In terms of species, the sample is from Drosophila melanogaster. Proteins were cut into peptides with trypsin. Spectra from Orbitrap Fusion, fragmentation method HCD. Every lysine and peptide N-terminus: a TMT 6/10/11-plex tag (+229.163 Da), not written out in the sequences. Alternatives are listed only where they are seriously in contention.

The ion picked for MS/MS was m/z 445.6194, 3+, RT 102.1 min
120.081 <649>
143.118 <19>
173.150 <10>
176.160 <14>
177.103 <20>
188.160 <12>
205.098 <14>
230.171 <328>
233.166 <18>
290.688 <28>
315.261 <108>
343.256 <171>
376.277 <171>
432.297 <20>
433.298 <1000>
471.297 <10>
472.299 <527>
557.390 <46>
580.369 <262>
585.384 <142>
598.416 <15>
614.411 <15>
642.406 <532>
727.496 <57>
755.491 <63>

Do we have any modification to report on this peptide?
Negative.

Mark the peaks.
  376.277 y1 +K
  433.298 y2 +G
  580.369 y3 +F
  290.688 y3(2+)
  343.256 b1 +I
  472.299 b2 +E
  585.384 b3 +I
  642.406 b4 +G
  755.491 b5 +L
  315.261 a1
  557.390 a3
  614.411 a4
  727.496 a5
  177.103 int. FG-CO
  205.098 int. FG
  120.081 imm F
  230.171 tag ion

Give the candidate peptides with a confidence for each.
1. IEIGLFGK (confidence 0.99)

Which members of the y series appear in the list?
y1, y2 and y3.